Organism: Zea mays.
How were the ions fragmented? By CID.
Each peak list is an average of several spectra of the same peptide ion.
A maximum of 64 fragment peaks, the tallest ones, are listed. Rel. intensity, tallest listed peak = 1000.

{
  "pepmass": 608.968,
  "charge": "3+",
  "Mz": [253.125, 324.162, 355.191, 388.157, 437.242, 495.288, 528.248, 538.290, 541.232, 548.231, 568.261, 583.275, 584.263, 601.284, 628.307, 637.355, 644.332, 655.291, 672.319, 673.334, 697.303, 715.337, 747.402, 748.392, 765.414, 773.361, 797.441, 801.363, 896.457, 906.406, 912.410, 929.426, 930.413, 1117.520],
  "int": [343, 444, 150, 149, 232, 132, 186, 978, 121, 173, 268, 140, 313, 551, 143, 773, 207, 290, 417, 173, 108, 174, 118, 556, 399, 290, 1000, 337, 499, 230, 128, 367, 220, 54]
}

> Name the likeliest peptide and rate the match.
SQLSNAAEQMQVTLAPH - 0.99

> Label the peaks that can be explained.
253.125  y2
324.162  y3
437.242  y4
538.290  y5
637.355  y6
765.414  y7
896.457  y8
601.284  b6
672.319  b7
801.363  b8
929.426  b9
747.402  y7-18
748.392  y7-17
583.275  b6-18
584.263  b6-17
655.291  b7-17
644.332  a7
773.361  a8
388.157  int(QMQ)
930.413  b9 M+1